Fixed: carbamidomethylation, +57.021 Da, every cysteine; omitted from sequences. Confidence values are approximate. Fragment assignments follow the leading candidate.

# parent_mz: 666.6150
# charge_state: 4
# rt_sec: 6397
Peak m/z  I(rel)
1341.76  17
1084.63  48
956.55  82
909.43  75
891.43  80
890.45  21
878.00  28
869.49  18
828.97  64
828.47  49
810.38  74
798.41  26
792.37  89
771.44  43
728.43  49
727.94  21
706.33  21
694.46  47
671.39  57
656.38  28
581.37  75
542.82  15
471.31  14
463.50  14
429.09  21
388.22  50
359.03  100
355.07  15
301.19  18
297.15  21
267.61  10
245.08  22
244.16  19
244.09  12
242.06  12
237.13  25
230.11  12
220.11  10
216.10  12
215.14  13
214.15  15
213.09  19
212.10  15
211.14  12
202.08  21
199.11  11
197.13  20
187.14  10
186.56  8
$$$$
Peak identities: y2+ +PK = 244.16 | y3+ +G = 301.19 | y4+ +S = 388.22 | y7+ +NIL = 728.43 | y9+ +LD = 956.55 | y10+ +K = 1084.63 | y10++ = 542.82 | y13+ +SGL = 1341.76 | y13++ = 671.39 | y14++ +L = 727.94 | y15++ +S = 771.44 | y16++ +N = 828.47 | y17++ +V = 878.00 | b9+ = 810.38 | b10+ +V = 909.43 | y17-NH3++ = 869.49 | b9-H2O+ = 792.37 | b10-H2O+ = 891.43 | internal-NS = 202.08 | y16++ isotope = 828.97
Best match: SSPHGSLGSVVNSLSGLKLDNILSGPK
How sure: good
Modified residues: none
Molecular formula: C115H195N33O39
Calculated mass: 2662.4290 Da
Explained intensity: 59%
Bond coverage: 12 of 26
Protein: DENN domain-containing protein 4C (DENND4C, Q5VZ89)
Location: 1332-1358
Observed mass: 2662.431 Da

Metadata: Source organism: Homo sapiens. Sample conditions: material: cultured cells; fraction: HILIC fraction 14. The enzyme used for digestion was trypsin. Dissociation method: HCD.